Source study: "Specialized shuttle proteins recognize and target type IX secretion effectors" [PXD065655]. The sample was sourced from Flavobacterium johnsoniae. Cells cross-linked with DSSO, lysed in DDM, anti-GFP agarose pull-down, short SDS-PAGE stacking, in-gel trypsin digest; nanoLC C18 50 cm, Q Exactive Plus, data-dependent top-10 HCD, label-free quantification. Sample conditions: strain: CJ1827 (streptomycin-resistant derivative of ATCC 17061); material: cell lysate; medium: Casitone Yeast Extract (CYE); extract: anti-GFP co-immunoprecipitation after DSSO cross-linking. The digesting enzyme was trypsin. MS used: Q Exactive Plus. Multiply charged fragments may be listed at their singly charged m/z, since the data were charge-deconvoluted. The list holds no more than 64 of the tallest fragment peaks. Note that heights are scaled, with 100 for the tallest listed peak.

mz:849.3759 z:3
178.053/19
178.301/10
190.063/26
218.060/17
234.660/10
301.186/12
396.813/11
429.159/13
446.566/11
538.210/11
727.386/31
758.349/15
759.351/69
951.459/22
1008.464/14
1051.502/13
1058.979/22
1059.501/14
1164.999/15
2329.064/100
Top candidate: GC[Carbamidomethyl]PDTDGDGIADKD[Carbamidomethyl]DKC[Carbamidomethyl]PTVAGPK [doubtful] / GC[Carbamidomethyl]PDTDGDGIADKDD[Carbamidomethyl]KC[Carbamidomethyl]PTVAGPK [doubtful] / GC[Carbamidomethyl]PDTDGDGIAD[Carbamidomethyl]KDDKC[Carbamidomethyl]PTVAGPK [doubtful] / GC[Carbamidomethyl]PDTD[Carbamidomethyl]GDGIADKDDKC[Carbamidomethyl]PTVAGPK [doubtful]
These differ only in where the modification sits.
Annotation (top candidate): 190.063 = a2 | 218.060 = b2 | 301.186 = y3 | 429.159 = int. PDTD | 1008.464 = y19^2 | 1058.979 = y20^2 | 2329.064 = y22